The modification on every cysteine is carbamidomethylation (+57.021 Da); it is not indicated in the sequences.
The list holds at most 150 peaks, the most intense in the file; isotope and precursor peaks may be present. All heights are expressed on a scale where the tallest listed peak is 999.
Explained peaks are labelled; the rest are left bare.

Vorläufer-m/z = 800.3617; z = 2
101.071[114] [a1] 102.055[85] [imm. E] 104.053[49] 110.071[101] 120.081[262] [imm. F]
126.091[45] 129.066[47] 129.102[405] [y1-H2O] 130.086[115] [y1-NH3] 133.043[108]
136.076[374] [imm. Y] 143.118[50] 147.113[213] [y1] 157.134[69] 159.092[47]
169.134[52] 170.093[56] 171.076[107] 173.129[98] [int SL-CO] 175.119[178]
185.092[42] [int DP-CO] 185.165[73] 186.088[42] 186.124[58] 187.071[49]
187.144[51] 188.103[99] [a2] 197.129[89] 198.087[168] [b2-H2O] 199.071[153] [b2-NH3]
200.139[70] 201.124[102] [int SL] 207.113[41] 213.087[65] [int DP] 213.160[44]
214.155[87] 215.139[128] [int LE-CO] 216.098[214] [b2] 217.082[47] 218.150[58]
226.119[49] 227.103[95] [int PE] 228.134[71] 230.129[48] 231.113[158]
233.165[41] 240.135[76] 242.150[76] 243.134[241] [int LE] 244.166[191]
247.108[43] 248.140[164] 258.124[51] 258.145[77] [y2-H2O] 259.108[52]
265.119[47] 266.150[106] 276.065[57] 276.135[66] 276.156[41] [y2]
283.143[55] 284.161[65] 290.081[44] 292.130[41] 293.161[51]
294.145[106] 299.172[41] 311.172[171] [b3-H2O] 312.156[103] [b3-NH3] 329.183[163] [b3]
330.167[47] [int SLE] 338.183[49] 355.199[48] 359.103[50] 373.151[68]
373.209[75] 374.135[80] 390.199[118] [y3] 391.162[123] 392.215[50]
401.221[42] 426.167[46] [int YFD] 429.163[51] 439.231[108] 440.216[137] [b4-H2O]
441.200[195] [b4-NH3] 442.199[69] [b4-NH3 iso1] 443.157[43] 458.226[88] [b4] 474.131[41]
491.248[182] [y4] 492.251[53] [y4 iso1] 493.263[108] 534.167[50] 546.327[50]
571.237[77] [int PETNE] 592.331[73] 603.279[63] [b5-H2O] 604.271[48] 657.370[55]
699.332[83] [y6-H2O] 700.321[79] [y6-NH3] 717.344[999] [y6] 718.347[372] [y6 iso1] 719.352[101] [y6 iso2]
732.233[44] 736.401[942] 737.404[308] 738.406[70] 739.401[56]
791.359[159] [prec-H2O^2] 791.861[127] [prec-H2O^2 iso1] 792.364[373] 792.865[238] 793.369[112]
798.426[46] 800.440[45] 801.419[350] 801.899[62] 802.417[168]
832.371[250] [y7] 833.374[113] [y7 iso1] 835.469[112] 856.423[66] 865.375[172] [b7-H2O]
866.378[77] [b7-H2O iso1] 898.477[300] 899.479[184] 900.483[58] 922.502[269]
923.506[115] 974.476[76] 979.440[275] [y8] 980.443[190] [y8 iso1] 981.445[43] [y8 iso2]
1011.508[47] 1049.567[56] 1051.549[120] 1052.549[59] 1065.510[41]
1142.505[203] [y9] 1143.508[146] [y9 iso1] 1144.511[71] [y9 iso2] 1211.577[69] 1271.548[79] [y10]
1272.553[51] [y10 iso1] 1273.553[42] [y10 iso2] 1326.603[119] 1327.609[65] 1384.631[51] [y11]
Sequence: QSLEYFDPETNEK
Confidence in the match: high, 99%
Precursor mass error: -0.7 ppm | Matched intensity: 48% | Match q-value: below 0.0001 | Neutral mass: 1598.709 Da | Order not fixed by the main ion series: Q1-S2, P8-E9

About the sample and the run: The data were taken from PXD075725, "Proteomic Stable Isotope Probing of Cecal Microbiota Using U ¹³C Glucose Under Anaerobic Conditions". Sample details: organism: mouse cecal microbiota; treatment: 100% U-13C glucose labelling; medium: deoxygenated M9 medium with 0.3 g/L sodium thioglycolate; setting: anaerobic incubation. Cleaved with trypsin. Instrument and fragmentation method: Orbitrap Fusion Lumos, HCD.